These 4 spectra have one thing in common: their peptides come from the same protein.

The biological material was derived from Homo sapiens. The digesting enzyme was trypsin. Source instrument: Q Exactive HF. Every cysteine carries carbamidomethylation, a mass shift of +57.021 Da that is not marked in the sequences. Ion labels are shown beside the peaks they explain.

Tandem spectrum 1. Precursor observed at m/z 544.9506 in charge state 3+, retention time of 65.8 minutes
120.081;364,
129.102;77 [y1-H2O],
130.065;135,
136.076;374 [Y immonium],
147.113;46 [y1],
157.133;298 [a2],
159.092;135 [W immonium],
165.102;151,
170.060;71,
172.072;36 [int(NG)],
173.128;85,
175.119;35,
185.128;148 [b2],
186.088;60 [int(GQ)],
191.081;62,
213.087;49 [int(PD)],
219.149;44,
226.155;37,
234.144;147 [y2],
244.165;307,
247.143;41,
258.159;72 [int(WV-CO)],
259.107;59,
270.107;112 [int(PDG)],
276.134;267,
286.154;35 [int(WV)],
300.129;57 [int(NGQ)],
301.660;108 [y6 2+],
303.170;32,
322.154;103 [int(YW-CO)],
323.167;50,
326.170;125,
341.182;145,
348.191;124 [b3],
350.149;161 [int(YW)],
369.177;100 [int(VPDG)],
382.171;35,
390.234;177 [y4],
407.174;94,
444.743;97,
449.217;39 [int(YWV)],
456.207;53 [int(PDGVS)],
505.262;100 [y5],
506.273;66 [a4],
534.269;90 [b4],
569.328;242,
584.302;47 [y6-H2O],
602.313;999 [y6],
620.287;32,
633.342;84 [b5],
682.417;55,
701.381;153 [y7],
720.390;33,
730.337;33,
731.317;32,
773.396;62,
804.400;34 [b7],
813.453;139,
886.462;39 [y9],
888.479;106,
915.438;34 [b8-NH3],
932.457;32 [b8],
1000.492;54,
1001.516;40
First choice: ALYWVNGQVPDGVSK 99%

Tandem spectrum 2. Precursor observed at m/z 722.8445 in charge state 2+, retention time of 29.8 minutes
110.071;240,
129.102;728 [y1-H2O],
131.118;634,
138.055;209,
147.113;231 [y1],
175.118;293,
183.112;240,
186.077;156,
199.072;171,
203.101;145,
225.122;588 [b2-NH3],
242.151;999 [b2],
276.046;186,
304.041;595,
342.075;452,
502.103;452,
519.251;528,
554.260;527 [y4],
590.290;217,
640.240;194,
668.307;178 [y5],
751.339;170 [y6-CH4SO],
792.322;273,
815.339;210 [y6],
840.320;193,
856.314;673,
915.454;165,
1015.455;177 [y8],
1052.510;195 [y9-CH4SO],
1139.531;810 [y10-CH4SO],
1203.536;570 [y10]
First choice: LQSTTVM(ox)NPYM(ox)K 99%

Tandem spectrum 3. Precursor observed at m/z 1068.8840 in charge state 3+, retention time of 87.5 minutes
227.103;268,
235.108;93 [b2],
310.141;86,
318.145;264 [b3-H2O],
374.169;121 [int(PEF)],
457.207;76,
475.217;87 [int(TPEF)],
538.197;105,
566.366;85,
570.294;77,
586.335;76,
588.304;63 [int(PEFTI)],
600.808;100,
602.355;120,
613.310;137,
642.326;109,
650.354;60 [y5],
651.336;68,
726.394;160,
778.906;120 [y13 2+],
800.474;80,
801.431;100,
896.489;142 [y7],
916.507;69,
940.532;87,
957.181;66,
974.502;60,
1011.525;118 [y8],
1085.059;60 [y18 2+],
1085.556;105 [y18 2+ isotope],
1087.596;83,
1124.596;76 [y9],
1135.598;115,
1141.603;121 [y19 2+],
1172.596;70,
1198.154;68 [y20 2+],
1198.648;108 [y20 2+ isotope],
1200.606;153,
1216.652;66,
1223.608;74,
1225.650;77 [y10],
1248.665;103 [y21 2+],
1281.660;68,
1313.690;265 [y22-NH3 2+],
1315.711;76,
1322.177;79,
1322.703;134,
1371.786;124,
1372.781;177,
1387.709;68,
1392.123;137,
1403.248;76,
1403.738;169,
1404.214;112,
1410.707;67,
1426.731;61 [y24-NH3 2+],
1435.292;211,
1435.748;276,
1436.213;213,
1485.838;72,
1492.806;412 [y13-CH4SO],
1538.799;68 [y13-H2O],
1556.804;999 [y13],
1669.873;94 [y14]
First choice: FSTPEFTILNTFHIPSFTIDFVEM(ox)KVK 99%

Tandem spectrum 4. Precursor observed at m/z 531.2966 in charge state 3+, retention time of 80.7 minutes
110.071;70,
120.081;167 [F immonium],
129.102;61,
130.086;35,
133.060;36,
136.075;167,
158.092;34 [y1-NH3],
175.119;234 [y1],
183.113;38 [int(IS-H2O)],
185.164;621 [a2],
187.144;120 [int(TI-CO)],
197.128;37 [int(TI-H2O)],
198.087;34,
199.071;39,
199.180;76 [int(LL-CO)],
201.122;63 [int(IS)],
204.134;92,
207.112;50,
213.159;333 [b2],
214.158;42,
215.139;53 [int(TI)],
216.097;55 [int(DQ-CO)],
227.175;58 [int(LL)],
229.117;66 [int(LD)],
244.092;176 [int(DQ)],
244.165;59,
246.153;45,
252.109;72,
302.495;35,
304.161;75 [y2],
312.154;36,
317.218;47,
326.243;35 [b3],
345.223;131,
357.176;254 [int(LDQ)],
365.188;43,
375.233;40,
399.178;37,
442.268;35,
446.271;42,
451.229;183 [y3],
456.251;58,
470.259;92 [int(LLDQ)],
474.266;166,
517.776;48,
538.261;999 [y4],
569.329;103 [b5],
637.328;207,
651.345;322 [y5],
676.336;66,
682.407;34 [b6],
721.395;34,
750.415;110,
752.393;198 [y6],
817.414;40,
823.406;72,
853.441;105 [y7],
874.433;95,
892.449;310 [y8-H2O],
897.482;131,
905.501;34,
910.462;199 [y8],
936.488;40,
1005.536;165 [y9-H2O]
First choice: VLLDQLGTTISFER 99%
Further peaks fit a co-eluting peptide: ESLLNHFLYEVAR, 3+, precursor 530.95. Ions: y3 345.223, y4 474.266, y5 637.328, y6 750.415, y7 897.482

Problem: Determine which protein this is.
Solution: Apolipoprotein B-100 (APOB, P04114).